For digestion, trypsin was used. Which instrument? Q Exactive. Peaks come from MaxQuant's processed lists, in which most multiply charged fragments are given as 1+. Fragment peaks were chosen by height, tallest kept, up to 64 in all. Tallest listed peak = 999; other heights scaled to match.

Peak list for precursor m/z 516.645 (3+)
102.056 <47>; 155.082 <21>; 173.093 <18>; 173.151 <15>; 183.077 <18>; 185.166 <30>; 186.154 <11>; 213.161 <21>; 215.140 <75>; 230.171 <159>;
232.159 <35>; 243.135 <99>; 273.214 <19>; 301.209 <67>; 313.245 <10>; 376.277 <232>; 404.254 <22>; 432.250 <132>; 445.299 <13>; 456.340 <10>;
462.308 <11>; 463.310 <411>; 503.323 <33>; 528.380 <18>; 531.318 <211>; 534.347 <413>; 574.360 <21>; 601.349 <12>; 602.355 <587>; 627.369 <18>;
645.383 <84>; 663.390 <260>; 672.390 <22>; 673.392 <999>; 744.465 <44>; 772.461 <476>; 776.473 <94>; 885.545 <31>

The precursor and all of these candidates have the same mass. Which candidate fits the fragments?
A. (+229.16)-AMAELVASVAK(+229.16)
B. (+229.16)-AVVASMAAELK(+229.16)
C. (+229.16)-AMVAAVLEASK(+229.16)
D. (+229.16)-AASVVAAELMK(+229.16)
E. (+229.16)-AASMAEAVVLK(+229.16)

Final answer: C, (+229.16)-AMVAAVLEASK(+229.16). For the b and y ions, the match counts are 3 for A, 2 for B, 13 for C, 2 for D and 2 for E.

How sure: 0.99
Labelled peaks:
- 102.056: Imm-E
- 185.166: int(VL-CO)
- 213.161: int(VL)
- 215.140: int(LE-CO)
- 230.171: cleaved tag
- 232.159: y2 2+
- 243.135: int(LE)
- 273.214: a1
- 301.209: b1
- 376.277: y1
- 404.254: a2
- 432.250: b2
- 445.299: y2-H2O
- 463.310: y2
- 503.323: a3
- 531.318: b3
- 534.347: y3
- 574.360: a4
- 602.355: b4
- 645.383: y4-H2O
- 663.390: y4
- 673.392: b5
- 744.465: a6
- 772.461: b6
- 776.473: y5
- 885.545: b7